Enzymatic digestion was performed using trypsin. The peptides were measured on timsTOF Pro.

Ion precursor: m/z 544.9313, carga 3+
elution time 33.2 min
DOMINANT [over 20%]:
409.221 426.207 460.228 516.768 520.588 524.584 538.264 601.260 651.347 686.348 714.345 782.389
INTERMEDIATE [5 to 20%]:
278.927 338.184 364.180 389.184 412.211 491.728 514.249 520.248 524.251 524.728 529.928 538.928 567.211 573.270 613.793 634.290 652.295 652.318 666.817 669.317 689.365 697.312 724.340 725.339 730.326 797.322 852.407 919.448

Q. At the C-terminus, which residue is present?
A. That is arginine (R).

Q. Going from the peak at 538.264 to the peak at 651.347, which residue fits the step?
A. That is a gap of 113.083, so it matches leucine or isoleucine (L/I) (residue mass 113.084).

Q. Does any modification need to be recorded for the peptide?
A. Yes. Reportable: carbamidomethylation on K1.

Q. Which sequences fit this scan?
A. K[+57.0215]DNGELHMIEAYR (high, 85%); alternatively [+57.0215]-KDNGELHMIEAYR (very low, 5%)

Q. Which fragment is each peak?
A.
338.184: y2
409.221: y3
426.207: b7^2+
460.228: y7^2+
491.728: b8^2+
516.768: y8^2+
520.248: y4-18
538.264: y4
538.928: p-18^3+
601.260: b5
651.347: y5
686.348: a6
697.312: b6-17
714.345: b6
724.340: y12^2+
782.389: y6
919.448: y7